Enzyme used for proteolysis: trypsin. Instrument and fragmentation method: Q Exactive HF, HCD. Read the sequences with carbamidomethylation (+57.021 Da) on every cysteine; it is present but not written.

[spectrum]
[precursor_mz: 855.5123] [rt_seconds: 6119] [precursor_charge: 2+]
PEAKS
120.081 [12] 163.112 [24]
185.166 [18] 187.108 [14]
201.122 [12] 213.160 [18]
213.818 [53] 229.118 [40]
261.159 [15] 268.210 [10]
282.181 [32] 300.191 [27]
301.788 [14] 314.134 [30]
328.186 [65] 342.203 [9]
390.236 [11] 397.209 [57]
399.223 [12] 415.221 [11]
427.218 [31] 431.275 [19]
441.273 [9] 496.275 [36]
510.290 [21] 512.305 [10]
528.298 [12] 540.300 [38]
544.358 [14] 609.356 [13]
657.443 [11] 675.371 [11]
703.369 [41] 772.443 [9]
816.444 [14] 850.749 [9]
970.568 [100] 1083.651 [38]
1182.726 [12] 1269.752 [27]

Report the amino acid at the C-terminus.
Lysine (K).

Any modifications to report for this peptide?
Yes, it bears a heavy SILAC label on K15.

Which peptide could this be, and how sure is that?
LDVLSVIPTDLLYIK(+8) 0.99

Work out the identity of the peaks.
- y2, 268.210
- y3, 431.275
- y4, 544.358
- y5, 657.443
- y8, 970.568
- y9, 1083.651
- y10, 1182.726
- y11, 1269.752
- b2, 229.118
- b3, 328.186
- b4, 441.273
- b5, 528.298
- b5-H2O, 510.290
- b6-H2O, 609.356
- a2, 201.122
- a3, 300.191
- internal VL-CO, 185.166
- internal SV, 187.108
- internal VL, 213.160
- internal PTD, 314.134
- internal DLL, 342.203
- internal LLY, 390.236
- internal DVLS, 415.221
- internal IPTD, 427.218
- internal PTDLL, 540.300
- internal PTDLLY, 703.369

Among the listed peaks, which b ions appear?
b2, b3, b4 and b5.

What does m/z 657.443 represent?
For m/z 657.443, the assignment is y5: the last 5 residues (LLYIK), charge 1+.

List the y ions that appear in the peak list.
y2, y3, y4, y5, y8, y9, y10 and y11.